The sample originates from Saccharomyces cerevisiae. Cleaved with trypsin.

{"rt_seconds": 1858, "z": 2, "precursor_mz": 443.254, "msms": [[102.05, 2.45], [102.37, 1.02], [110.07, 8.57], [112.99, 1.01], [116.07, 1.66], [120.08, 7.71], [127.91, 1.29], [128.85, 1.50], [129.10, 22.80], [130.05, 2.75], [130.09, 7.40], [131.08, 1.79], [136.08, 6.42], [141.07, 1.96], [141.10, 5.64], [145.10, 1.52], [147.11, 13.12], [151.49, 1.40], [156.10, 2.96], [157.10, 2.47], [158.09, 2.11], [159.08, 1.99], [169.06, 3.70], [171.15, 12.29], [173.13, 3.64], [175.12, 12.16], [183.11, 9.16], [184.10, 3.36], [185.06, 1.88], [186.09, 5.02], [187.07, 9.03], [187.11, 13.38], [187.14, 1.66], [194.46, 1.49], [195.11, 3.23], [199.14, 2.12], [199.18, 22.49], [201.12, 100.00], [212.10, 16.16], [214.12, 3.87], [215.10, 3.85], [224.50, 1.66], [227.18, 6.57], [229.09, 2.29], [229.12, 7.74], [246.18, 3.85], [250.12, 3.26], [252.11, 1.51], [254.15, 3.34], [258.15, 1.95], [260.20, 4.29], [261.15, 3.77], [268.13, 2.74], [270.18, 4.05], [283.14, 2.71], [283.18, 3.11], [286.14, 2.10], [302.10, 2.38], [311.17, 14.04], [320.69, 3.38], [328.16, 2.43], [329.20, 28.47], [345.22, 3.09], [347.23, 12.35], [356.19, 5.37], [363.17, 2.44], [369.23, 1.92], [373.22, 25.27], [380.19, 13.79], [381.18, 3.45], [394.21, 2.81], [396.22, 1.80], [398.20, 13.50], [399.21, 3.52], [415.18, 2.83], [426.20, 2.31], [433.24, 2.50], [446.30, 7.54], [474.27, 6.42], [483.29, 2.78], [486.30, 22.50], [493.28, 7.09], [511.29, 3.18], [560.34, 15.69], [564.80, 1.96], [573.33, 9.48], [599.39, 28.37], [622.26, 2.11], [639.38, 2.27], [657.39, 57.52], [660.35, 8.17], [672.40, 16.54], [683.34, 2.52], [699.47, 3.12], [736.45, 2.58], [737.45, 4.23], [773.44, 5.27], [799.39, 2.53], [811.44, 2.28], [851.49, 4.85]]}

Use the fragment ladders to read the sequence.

With m/z 443.254 and charge 2+, the precursor has a neutral mass of 884.493 Da.

The y-ion series, read from the C-terminus, with a start of 19.018 (water plus a proton):
y1 147.11: +128.09 = K
y2 260.20: +113.09 = L/I
y3 347.23: +87.03 = S
y4 446.30: +99.07 = V
y5 560.34: +114.04 = N
y6 657.39: +97.05 = P
MH+ - last y ion: 228.11 = a gap, perhaps D + L/I, or E + V, or M + P

Together the steps give <gap 228.11>PNVSLK, with each open stretch written as its mass. L is written for L/I.

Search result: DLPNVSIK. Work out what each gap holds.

228.11 = DL (calculated 228.111)
The peptide's calculated mass is 884.497 Da.

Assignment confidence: 99%
Labelled peaks: 147.11 = y1, 260.20 = y2, 347.23 = y3, 446.30 = y4, 560.34 = y5, 657.39 = y6, 329.20 = y6^2, 229.12 = b2, 129.10 = y1-H2O, 130.09 = y1-NH3, 639.38 = y6-H2O, 320.69 = y6-NH3^2, 201.12 = a2, 311.17 = int. PNV, 398.20 = int. PNVS